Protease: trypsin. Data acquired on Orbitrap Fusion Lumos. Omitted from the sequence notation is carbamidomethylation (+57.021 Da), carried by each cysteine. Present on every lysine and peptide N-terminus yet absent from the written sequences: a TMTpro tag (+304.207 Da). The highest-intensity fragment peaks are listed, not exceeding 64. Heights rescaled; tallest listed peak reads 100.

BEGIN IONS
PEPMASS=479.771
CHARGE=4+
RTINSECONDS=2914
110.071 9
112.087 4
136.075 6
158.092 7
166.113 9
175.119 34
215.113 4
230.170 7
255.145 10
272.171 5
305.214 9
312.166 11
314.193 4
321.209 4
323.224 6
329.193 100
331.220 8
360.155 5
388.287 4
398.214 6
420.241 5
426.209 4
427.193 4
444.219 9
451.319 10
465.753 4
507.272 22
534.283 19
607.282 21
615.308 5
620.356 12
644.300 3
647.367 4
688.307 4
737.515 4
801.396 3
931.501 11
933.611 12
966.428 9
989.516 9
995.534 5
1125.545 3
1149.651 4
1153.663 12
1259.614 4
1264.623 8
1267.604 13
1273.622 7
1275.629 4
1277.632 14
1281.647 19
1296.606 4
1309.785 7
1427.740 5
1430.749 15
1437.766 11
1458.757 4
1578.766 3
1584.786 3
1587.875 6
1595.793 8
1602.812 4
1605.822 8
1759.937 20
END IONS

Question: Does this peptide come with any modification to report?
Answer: Yes. What should be reported: deamidation on N8.

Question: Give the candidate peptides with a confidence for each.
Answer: KGRPFDYN[Deamidated]GPR
Chance of being right: 99%
Also possible: none

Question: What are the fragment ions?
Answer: 112.09 is immonium R-NH3, 136.08 is immonium Y, 158.09 is y1-NH3, 175.12 is y1, 255.15 is y2-NH3, 272.17 is y2, 305.21 is intact tag, 312.17 is y3-NH3, 329.19 is y3, 360.16 is PFD internal, 426.21 is y4-H2O, 427.19 is y4-NH3, 444.22 is y4, 607.28 is y5, 737.52 is b1, 933.61 is b3-NH3, 966.43 is y8, 1309.79 is b6, 1587.88 is b8

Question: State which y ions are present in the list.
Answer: y1, y2, y3, y4, y5 and y8.

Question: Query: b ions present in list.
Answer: b1, b6 and b8.